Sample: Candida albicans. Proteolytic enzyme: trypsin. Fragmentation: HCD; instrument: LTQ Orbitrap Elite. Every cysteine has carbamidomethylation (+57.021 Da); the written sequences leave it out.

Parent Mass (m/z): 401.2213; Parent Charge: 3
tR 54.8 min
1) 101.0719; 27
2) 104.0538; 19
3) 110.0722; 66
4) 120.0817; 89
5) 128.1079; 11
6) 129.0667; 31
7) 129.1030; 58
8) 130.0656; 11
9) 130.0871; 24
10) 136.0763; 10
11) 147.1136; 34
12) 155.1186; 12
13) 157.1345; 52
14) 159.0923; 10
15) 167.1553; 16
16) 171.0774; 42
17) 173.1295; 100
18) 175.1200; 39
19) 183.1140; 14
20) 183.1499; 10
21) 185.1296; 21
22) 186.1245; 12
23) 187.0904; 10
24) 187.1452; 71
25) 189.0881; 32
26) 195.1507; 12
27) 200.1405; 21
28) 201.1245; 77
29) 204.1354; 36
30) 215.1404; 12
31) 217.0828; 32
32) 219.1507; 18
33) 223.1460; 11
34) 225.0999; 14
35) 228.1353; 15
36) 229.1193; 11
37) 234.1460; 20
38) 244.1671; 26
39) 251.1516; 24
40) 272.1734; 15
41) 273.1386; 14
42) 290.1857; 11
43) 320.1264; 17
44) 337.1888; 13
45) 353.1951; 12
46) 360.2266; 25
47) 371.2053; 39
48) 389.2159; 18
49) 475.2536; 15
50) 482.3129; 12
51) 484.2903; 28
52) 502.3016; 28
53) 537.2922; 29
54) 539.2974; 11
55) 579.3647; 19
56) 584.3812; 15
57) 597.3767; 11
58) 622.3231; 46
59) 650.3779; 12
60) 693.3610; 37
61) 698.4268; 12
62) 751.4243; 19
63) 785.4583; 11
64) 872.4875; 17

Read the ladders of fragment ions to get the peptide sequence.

Precursor m/z = 401.2213, charge = 3+, neutral mass = 1200.642 Da.

In the y series, reading runs from the C-terminus and begins at water plus a proton (19.018):
y1 147.1136: +128.0958 = K
y2 234.1460: +87.0324 = S
y3 371.2053: +137.0593 = H
y4 484.2903: +113.0850 = L/I
y5 597.3767: +113.0864 = L/I
y6 698.4268: +101.0501 = T
y7 785.4583: +87.0315 = S
y8 872.4875: +87.0292 = S
From the last y ion to the whole peptide (MH+): 329.16 = a gap, left open

That gives [gap 329.16]SSTLLHSK; these steps do not settle the rest. L stands for leucine or isoleucine, which have the same mass.

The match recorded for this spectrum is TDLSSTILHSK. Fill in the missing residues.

TDL accounts for the 329.16 gap (calc. 329.159).
Total: 1200.635 Da calculated, 1200.642 Da from the precursor.

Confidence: very strong, 99%
Annotation: 147.1136 is y1; 234.1460 is y2; 371.2053 is y3; 484.2903 is y4; 597.3767 is y5; 698.4268 is y6; 785.4583 is y7; 872.4875 is y8; 217.0828 is b2; 129.1030 is y1-H2O; 130.0871 is y1-NH3; 353.1951 is y3-H2O; 579.3647 is y5-H2O; 290.1857 is y5-H2O(2+); 189.0881 is a2; 110.0722 is H immonium